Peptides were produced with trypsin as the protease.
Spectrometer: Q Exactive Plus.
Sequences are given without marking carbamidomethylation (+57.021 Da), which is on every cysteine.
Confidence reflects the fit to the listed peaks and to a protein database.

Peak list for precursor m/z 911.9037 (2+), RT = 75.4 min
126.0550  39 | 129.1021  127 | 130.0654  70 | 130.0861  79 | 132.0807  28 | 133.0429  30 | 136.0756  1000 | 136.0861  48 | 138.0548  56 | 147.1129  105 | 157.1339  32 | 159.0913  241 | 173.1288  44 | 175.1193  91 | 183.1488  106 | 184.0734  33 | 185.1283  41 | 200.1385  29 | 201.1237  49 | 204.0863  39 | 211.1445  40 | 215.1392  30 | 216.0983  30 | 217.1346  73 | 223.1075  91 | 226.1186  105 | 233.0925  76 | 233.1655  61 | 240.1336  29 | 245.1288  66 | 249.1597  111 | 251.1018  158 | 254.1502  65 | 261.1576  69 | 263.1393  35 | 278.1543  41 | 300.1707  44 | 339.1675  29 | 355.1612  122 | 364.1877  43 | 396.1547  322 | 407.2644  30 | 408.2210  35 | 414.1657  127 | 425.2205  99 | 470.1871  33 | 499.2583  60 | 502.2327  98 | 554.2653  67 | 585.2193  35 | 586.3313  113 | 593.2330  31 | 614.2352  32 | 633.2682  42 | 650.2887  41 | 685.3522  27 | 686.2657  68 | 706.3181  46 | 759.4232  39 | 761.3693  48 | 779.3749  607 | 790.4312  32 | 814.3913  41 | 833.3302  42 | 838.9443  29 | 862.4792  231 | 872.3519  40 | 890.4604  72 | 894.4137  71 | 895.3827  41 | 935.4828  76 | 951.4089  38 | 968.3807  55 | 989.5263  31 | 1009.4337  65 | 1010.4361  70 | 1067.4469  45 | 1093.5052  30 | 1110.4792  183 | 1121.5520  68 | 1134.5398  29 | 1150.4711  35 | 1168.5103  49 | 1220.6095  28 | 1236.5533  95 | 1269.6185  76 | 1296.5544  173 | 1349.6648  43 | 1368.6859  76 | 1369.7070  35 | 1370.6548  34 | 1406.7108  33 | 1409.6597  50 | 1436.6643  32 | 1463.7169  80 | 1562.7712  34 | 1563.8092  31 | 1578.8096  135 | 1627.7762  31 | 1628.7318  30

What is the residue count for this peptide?
The peptide is 14 residues long.

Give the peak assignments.
147.1129 -> y1, 278.1543 -> y2, 425.2205 -> y3, 554.2653 -> y4, 779.3749 -> y6, 894.4137 -> y7, 1009.4337 -> y8, 1110.4792 -> y9, 1296.5544 -> y10, 1409.6597 -> y11, 251.1018 -> b2, 414.1657 -> b3, 814.3913 -> b6, 129.1021 -> y1-H2O, 130.0861 -> y1-NH3, 761.3693 -> y6-H2O, 233.0925 -> b2-H2O, 396.1547 -> b3-H2O, 223.1075 -> a2, 226.1186 -> internal PQ, 300.1707 -> internal LW, 355.1612 -> internal PQE, 364.1877 -> internal SYL, 470.1871 -> internal DPQE, 502.2327 -> internal PQEF, 633.2682 -> internal PQEFM, 136.0756 -> immonium Y, 159.0913 -> immonium W, 1010.4361 -> y8 isotope

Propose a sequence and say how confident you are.
YSYLWTDDPQEFMK [99%]

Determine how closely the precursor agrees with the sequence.
The deviation from the calculated m/z of 911.9033 is +0.5 ppm.

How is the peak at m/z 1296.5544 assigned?
m/z 1296.5544 represents y10, namely the last 10 residues (WTDDPQEFMK), charge 1+.

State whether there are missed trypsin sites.
No, none.

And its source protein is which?
Dynein axonemal heavy chain 17 (DNAH17, A0AC11BM36), residues 991 to 1004; number of other genes with the same peptide: 1.